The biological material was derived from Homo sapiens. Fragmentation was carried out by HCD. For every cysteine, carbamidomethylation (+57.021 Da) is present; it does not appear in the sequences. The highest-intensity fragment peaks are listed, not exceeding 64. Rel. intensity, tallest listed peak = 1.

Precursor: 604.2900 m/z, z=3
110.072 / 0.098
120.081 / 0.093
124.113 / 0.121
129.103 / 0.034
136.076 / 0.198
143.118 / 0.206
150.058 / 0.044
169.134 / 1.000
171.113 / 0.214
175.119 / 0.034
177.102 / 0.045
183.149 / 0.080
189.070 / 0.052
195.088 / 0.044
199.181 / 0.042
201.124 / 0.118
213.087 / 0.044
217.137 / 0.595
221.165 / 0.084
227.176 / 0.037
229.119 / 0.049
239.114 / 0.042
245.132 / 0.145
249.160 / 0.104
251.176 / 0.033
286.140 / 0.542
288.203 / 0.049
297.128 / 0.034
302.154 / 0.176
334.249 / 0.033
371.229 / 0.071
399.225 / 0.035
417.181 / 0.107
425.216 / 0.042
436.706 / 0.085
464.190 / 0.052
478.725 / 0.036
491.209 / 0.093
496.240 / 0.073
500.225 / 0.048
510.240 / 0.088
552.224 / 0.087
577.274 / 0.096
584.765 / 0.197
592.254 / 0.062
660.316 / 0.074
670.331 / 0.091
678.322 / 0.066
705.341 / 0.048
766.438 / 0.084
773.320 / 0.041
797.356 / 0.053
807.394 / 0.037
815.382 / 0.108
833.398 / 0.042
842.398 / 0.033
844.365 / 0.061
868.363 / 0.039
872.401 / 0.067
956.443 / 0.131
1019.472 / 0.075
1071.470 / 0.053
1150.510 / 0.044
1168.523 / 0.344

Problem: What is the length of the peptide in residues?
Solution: 17 residues.

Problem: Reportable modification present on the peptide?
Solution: Nope.

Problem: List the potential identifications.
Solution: IMGLDLPDGGHLTHGFM
How sure: 99%

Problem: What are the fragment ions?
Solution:
150.06 → y1
297.13 → y2
491.21 → y4
592.25 → y5
705.34 → y6
842.40 → y7
956.44 → y9
478.73 → y9^2
1071.47 → y10
1168.52 → y11
584.77 → y11^2
245.13 → b2
302.15 → b3
1150.51 → y11-H2O
217.14 → a2
286.14 → GLD internal
399.23 → GLDL internal
417.18 → MGLD internal
464.19 → PDGGH internal
577.27 → PDGGHL internal
110.07 → imm(H)
120.08 → imm(F)